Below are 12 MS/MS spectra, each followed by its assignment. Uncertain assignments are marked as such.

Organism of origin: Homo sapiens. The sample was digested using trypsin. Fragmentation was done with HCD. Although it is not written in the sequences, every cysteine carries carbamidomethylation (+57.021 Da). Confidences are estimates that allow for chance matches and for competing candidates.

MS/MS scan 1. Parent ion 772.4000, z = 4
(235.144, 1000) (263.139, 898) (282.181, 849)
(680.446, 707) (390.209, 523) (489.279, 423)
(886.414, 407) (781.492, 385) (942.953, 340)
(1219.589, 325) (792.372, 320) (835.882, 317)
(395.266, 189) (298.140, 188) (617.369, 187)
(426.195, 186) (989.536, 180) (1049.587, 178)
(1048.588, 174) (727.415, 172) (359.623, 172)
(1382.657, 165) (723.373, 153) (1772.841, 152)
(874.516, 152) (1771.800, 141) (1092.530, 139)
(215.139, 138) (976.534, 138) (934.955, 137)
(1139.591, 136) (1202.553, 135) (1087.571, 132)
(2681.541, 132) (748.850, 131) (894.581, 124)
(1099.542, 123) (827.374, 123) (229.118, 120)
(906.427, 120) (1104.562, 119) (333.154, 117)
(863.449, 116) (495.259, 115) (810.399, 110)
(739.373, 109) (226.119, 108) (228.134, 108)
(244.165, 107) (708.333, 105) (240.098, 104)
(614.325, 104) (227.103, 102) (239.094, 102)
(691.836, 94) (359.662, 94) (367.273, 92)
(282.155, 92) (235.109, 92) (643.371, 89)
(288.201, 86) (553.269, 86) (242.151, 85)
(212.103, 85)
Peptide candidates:
- VYVPALIFGQ[Deamidated]LLTSSNYDDDEKKVTGGR (tentative, 55%)
- VYVPALIFGQLLTSSNYDDDEKKVTGGR picked at isotope +1 (tentative, 45%)
The extra dalton could be deamidation or an isotope peak.
Interpreted peaks under the best match: 390.209: y_4; 489.279: y_5; 617.369: y_6; 874.516: y_8; 989.536: y_9; 1104.562: y_10; 1219.589: y_11; 1382.657: y_12; 691.836: y_12^2; 748.850: y_13^2; 792.372: y_14^2; 835.882: y_15^2; 1771.800: y_16; 886.414: y_16^2; 942.953: y_17^2; 1092.530: y_20^2; 263.139: b_2; 643.371: b_6; 1202.553: y_11-NH3; 827.374: y_15-NH3^2; 235.144: a_2; 215.139: internal-LT; 282.181: internal-PAL; 395.266: internal-PALI

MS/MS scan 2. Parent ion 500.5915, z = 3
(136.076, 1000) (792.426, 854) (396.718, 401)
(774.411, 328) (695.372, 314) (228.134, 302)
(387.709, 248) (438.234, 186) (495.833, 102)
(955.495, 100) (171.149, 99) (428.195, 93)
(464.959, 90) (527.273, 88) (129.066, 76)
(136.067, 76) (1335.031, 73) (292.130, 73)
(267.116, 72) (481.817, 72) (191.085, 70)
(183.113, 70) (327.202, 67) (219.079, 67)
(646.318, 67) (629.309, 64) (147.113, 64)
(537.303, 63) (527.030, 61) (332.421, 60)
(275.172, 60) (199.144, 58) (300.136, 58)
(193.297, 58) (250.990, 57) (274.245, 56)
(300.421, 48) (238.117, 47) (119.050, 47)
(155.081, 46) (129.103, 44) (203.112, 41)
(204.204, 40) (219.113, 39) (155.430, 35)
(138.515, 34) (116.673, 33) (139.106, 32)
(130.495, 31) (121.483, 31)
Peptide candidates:
- GAVVSMYPGTVYQK (confident, 99%)
Elemental formula: C68H106N16O20S; Calculated mass: 1498.7490 Da; Intensity explained: 74%
Interpreted peaks: 147.113: y_1; 275.172: y_2; 438.234: y_3; 537.303: y_4; 695.372: y_6; 792.426: y_7; 396.718: y_7^2; 955.495: y_8; 129.066: b_2; 228.134: b_3; 327.202: b_4; 129.103: y_1-H2O; 774.411: y_7-H2O; 387.709: y_7-H2O^2; 155.081: internal-PG; 171.149: internal-VV-CO; 191.085: internal-SM-CO; 199.144: internal-VV; 219.079: internal-SM; 292.130: internal-YQ; 646.318: internal-PGTVYQ; 136.076: Y immonium

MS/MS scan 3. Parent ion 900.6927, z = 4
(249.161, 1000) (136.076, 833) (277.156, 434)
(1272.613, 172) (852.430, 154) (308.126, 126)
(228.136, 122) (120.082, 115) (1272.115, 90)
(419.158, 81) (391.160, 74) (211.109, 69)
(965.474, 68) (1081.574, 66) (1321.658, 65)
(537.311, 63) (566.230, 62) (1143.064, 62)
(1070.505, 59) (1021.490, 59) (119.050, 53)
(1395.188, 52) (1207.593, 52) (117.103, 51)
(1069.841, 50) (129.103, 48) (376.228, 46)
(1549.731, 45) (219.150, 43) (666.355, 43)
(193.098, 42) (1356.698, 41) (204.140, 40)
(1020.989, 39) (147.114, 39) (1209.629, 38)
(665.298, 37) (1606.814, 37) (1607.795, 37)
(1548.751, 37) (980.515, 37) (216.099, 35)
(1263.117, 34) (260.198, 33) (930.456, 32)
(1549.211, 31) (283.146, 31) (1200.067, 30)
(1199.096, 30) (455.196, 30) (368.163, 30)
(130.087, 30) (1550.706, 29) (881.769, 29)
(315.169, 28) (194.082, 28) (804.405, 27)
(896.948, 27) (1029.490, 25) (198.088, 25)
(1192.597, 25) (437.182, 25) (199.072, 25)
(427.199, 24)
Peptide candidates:
- YIVQSGYFVEENLQHWSYFQTKWENYLK (confident, 99%)
Elemental formula: C172H235N39O47; Calculated mass: 3598.7198 Da; Intensity explained: 81%
Interpreted peaks: 147.114: y_1; 260.198: y_2; 537.311: y_4; 666.355: y_5; 852.430: y_6; 980.515: y_7; 1081.574: y_8; 1209.629: y_9; 1356.698: y_10; 1606.814: y_12; 896.948: y_13^2; 965.474: y_14^2; 1029.490: y_15^2; 1143.064: y_17^2; 1207.593: y_18^2; 1272.115: y_19^2; 1321.658: y_20^2; 1395.188: y_21^2; 930.456: y_21^3; 1548.751: y_24^2; 277.156: b_2; 376.228: b_3; 129.103: y_1-H2O; 130.087: y_1-NH3; 1192.597: y_9-NH3; 1020.989: y_15-NH3^2; 1199.096: y_18-NH3^2; 1263.117: y_19-H2O^2; 249.161: a_2; 198.088: internal-QS-H2O; 216.099: internal-QS; 228.136: internal-VQ; 308.126: internal-SGY; 315.169: internal-VQS; 368.163: internal-GYF; 437.182: internal-WSY; 455.196: internal-SGYF; 120.082: F immonium; 136.076: Y immonium; 1021.490: y_15-NH3^2 M+1; 1272.613: y_19^2 M+1

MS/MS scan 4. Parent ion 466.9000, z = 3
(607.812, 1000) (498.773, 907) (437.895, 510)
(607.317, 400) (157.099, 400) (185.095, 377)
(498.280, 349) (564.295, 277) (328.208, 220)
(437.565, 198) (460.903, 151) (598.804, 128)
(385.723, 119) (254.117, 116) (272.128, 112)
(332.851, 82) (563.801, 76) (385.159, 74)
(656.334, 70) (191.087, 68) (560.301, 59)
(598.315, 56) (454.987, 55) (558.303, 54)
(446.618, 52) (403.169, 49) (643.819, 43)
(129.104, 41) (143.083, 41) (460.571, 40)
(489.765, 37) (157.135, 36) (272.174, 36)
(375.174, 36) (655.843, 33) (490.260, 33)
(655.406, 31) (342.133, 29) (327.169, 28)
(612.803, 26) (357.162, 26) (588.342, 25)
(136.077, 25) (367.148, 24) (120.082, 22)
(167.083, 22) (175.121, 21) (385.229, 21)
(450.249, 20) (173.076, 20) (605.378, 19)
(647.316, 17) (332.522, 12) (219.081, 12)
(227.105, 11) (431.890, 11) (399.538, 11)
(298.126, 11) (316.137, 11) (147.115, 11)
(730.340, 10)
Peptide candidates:
- SPSMPEN[Deamidated]LNRPR (confident, 98%)
Elemental formula: C57H95N19O20S; Calculated mass: 1397.6721 Da; Intensity explained: 72%
Interpreted peaks: 175.121: y_1; 272.174: y_2; 655.406: y_5; 328.208: y_5^2; 385.723: y_6^2; 450.249: y_7^2; 498.773: y_8^2; 564.295: y_9^2; 607.812: y_10^2; 656.334: y_11^2; 437.895: y_11^3; 185.095: b_2; 272.128: b_3; 403.169: b_4; 612.803: b_11^2; 489.765: y_8-H2O^2; 490.260: y_8-NH3^2; 598.804: y_10-H2O^2; 647.316: y_11-H2O^2; 167.083: b_2-H2O; 254.117: b_3-H2O; 385.159: b_4-H2O; 157.099: a_2; 375.174: a_4; 460.903: p-H2O^3; 191.087: internal-SM-CO; 219.081: internal-SM; 227.105: internal-PE; 298.126: internal-PSM-H2O; 316.137: internal-PSM; 342.133: internal-PEN[Deamidated]

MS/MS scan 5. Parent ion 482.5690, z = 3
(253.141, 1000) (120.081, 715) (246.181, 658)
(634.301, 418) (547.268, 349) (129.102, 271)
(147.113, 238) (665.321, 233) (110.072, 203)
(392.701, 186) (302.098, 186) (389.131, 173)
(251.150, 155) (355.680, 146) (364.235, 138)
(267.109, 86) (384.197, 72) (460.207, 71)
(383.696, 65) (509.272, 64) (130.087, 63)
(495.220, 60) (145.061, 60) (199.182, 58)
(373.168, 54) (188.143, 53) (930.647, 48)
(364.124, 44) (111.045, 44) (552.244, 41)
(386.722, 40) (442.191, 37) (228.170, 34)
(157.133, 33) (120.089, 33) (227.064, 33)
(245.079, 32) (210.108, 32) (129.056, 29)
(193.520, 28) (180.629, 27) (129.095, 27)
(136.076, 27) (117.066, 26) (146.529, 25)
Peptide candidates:
- EN[Deamidated]YDRGYSSLLK (tentative, 60%)
Interpreted peaks: 147.113: y_1; 245.079: b_2; 129.102: y_1-H2O; 130.087: y_1-NH3; 227.064: b_2-H2O; 136.076: Y immonium

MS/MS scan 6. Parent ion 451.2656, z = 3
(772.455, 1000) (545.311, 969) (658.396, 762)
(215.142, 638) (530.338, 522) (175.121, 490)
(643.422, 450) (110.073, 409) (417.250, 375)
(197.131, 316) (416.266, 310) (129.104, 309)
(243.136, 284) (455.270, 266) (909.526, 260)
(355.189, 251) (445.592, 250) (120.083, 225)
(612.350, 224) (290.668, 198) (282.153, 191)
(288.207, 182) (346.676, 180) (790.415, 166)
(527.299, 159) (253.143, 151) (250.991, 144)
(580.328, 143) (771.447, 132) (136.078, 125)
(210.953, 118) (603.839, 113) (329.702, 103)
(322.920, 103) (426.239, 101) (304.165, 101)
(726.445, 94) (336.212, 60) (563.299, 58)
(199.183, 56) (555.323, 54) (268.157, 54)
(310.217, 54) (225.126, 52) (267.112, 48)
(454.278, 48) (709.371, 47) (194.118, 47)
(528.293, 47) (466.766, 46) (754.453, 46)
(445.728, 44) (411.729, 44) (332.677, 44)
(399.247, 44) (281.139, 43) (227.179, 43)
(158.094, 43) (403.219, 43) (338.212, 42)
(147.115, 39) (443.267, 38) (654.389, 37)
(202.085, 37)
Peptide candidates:
- KNSIHELLLER (confident, 99%)
Elemental formula: C59H102N18O18; Calculated mass: 1350.7619 Da; Intensity explained: 50%
Interpreted peaks: 175.121: y_1; 304.165: y_2; 417.250: y_3; 530.338: y_4; 643.422: y_5; 909.526: y_7; 455.270: y_7^2; 555.323: y_9^2; 612.350: y_10^2; 443.267: b_4; 580.328: b_5; 290.668: b_5^2; 709.371: b_6; 355.189: b_6^2; 411.729: b_7^2; 158.094: y_1-NH3; 754.453: y_6-H2O; 603.839: y_10-NH3^2; 426.239: b_4-NH3; 563.299: b_5-NH3; 282.153: b_5-NH3^2; 346.676: b_6-NH3^2; 403.219: b_7-NH3^2; 445.592: p-NH3^3; 199.183: internal-LL-CO; 202.085: internal-NS; 215.142: internal-EL-CO; 225.126: internal-EL-H2O; 227.179: internal-LL; 243.136: internal-EL; 267.112: internal-HE; 110.073: H immonium

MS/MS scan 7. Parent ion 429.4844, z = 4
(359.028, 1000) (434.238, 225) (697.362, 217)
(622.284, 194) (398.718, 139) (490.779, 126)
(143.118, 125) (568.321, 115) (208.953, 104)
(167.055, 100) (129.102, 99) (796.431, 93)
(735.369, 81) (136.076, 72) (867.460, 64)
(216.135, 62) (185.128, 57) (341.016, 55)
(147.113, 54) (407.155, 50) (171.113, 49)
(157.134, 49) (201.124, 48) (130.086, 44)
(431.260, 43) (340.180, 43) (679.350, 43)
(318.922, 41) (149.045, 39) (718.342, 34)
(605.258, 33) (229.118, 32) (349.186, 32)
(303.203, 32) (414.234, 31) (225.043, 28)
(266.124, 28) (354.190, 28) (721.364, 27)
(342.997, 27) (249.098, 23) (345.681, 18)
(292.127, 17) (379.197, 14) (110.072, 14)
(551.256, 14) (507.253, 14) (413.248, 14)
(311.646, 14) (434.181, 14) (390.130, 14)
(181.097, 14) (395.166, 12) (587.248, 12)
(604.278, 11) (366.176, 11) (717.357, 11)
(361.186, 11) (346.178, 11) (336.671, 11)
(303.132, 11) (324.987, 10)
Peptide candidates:
- SKYQDLLAVEHQGVK (confident, 99%)
Elemental formula: C76H123N21O24; Calculated mass: 1713.9050 Da; Intensity explained: 61%
Interpreted peaks: 147.113: y_1; 303.203: y_3; 431.260: y_4; 568.321: y_5; 697.362: y_6; 349.186: y_6^2; 796.431: y_7; 398.718: y_7^2; 867.460: y_8; 434.238: y_8^2; 490.779: y_9^2; 216.135: b_2; 379.197: b_3; 507.253: b_4; 622.284: b_5; 311.646: b_5^2; 735.369: b_6; 129.102: y_1-H2O; 130.086: y_1-NH3; 413.248: y_4-H2O; 414.234: y_4-NH3; 679.350: y_6-H2O; 340.180: y_6-H2O^2; 361.186: b_3-H2O; 181.097: b_3-H2O^2; 604.278: b_5-H2O; 605.258: b_5-NH3; 303.132: b_5-NH3^2; 717.357: b_6-H2O; 718.342: b_6-NH3; 143.118: internal-AV-CO; 157.134: internal-LA-CO; 171.113: internal-AV; 185.128: internal-LA; 201.124: internal-DL-CO; 229.118: internal-DL; 266.124: internal-HQ; 292.127: internal-YQ; 366.176: internal-VEH; 395.166: internal-EHQ; 407.155: internal-YQD; 110.072: H immonium; 136.076: Y immonium

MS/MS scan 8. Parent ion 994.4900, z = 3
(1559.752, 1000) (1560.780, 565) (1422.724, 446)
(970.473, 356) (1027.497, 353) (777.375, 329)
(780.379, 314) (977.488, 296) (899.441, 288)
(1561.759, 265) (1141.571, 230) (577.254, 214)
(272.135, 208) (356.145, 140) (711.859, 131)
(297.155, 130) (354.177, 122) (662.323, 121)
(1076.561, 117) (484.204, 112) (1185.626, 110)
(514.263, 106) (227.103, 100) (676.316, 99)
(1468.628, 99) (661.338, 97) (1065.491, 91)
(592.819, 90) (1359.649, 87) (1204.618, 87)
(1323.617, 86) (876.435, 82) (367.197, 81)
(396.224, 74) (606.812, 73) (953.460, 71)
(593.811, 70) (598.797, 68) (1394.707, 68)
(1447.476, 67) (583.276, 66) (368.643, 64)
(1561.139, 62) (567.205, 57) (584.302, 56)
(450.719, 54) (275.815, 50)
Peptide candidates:
- RN[Deamidated]GVVDAWAGPAQVPEEGAVTVTVGGSGGDK (fairly confident, 90%)
Elemental formula: C127H201N37O46; Calculated mass: 2980.4526 Da; Intensity explained: 68%
Interpreted peaks: 577.254: y_7; 676.316: y_8; 777.375: y_9; 876.435: y_10; 977.488: y_11; 1076.561: y_12; 1204.618: y_14; 1559.752: y_17; 780.379: y_17^2; 272.135: b_2; 899.441: b_8; 970.473: b_9; 1027.497: b_10; 662.323: b_13^2; 1422.724: b_14; 711.859: b_14^2; 953.460: b_19^2; 593.811: y_14-H2O^2; 227.103: internal-PE; 297.155: internal-PAQ; 354.177: internal-GPAQ; 356.145: internal-PEE; 396.224: internal-PAQV; 484.204: internal-PEEGA; 583.276: internal-PEEGAV

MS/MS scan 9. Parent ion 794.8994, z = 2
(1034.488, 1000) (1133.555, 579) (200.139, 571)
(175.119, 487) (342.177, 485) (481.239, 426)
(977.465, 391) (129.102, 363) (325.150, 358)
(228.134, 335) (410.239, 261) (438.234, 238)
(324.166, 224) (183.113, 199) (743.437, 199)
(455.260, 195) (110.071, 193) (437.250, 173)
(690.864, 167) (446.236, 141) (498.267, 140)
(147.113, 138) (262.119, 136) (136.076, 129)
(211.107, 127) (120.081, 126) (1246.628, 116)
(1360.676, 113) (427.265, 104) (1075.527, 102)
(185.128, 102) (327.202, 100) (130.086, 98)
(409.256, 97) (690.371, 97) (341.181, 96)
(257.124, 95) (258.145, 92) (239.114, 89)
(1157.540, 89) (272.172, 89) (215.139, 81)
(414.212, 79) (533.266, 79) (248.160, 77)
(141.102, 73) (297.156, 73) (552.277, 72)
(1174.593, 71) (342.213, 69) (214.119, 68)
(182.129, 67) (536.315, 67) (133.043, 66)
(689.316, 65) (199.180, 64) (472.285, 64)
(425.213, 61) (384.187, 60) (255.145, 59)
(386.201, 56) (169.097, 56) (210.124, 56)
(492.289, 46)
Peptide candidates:
- QVNIVGPSPYSPSSR picked at isotope +1 (fairly confident, 90%)
Elemental formula: C69H110N20O23; Calculated mass: 1586.8053 Da; Intensity explained: 58%
Interpreted peaks: 175.119: y_1; 446.236: y_4; 533.266: y_5; 977.465: y_9; 1034.488: y_10; 1133.555: y_11; 1246.628: y_12; 1360.676: y_13; 228.134: b_2; 342.177: b_3; 455.260: b_4; 210.124: b_2-H2O; 211.107: b_2-NH3; 324.166: b_3-H2O; 325.150: b_3-NH3; 437.250: b_4-H2O; 438.234: b_4-NH3; 536.315: b_5-H2O; 200.139: a_2; 427.265: a_4; 214.119: internal-VN; 327.202: internal-VNI; 341.181: internal-VGPS; 136.076: Y immonium

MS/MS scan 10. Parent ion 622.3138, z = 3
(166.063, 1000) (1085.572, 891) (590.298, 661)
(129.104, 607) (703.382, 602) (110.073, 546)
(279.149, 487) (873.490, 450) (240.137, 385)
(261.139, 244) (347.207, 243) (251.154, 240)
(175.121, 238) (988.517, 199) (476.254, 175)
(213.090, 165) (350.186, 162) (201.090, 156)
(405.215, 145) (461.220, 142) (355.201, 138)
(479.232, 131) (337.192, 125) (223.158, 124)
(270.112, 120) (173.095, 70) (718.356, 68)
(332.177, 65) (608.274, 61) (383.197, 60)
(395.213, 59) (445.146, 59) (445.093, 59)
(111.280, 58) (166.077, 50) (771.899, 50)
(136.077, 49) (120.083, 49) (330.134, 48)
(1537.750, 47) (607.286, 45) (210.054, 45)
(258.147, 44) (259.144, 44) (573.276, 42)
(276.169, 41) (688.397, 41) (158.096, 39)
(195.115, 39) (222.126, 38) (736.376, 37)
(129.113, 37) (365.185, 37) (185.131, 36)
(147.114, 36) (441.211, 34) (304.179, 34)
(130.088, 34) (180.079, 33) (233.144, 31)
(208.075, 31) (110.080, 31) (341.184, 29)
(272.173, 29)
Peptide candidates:
- [Acetyl]-HLTEEKPDGLINEATR (fairly confident, 90%)
Elemental formula: C79H129N23O29; Calculated mass: 1863.9327 Da; Intensity explained: 55%
Interpreted peaks: 175.121: y_1; 276.169: y_2; 347.207: y_3; 476.254: y_4; 590.298: y_5; 703.382: y_6; 873.490: y_8; 988.517: y_9; 1085.572: y_10; 736.376: y_13^2; 180.079: b_1; 158.096: y_1-NH3; 259.144: y_2-NH3; 573.276: y_5-NH3; 173.095: internal-AT; 201.090: internal-EA; 213.090: internal-PD; 240.137: internal-EK-H2O; 258.147: internal-EK; 270.112: internal-PDG; 337.192: internal-EKP-H2O; 341.184: internal-KPD; 355.201: internal-EKP; 383.197: internal-PDGL; 110.073: H immonium

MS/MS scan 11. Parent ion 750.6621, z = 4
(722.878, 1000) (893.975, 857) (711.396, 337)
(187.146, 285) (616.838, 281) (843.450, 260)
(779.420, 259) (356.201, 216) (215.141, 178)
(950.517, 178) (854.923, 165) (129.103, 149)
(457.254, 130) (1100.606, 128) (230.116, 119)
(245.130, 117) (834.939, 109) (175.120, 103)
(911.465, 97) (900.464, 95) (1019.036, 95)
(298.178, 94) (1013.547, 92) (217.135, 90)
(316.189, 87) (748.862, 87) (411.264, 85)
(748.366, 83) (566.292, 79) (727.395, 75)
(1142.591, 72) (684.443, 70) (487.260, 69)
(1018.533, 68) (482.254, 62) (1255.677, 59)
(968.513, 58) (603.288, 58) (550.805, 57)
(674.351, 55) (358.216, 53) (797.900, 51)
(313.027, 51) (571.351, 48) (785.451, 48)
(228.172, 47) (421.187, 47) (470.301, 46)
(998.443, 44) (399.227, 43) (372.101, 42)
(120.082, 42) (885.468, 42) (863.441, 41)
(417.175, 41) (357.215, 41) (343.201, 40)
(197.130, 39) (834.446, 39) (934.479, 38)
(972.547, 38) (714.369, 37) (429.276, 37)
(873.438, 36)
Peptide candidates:
- VKELTLSSNQITQLPN[Deamidated]TTFRPMPNLR (confident, 99%)
Elemental formula: C131H219N37O41S; Calculated mass: 2998.5910 Da; Intensity explained: 61%
Interpreted peaks: 175.120: y_1; 727.395: y_6; 616.838: y_10^2; 674.351: y_11^2; 722.878: y_12^2; 482.254: y_12^3; 779.420: y_13^2; 843.450: y_14^2; 893.975: y_15^2; 950.517: y_16^2; 228.172: b_2; 357.215: b_3; 470.301: b_4; 571.351: b_5; 972.547: b_9; 1100.606: b_10; 550.805: b_10^2; 834.446: b_22^3; 1013.547: y_8-NH3; 714.369: y_12-NH3^2; 834.939: y_14-NH3^2; 885.468: y_15-NH3^2; 187.146: internal-LT-CO; 197.130: internal-LT-H2O; 215.141: internal-LT; 230.116: internal-TQ; 343.201: internal-QIT; 417.175: internal-SSNQ; 120.082: F immonium

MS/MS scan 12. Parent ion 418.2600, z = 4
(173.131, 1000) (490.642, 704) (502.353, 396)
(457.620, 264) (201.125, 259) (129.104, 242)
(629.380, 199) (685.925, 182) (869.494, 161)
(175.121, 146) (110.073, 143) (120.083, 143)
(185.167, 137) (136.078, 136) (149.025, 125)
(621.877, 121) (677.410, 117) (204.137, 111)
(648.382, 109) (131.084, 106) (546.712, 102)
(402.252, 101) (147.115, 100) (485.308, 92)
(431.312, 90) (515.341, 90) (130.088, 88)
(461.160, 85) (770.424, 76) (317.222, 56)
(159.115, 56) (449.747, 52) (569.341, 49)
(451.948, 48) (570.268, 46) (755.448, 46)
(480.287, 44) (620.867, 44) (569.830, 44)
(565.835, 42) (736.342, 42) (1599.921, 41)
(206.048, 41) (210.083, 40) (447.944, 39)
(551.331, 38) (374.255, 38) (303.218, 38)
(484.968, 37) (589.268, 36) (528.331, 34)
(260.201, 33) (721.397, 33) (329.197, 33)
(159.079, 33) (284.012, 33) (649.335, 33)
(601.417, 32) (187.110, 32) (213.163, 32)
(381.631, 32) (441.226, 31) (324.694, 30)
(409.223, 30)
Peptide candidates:
- SLVLDRLASNVAKRK (confident, 99%)
Elemental formula: C72H132N24O21; Calculated mass: 1668.9999 Da; Intensity explained: 60%
Interpreted peaks: 147.115: y_1; 303.218: y_2; 431.312: y_3; 502.353: y_4; 601.417: y_5; 629.380: y_11^2; 685.925: y_12^2; 457.620: y_12^3; 490.642: y_13^3; 528.331: y_14^3; 201.125: b_2; 129.104: y_1-H2O; 130.088: y_1-NH3; 485.308: y_9-NH3^2; 620.867: y_11-NH3^2; 677.410: y_12-NH3^2; 173.131: a_2; 131.084: internal-AS-CO; 159.079: internal-AS; 185.167: internal-LV-CO; 213.163: internal-LV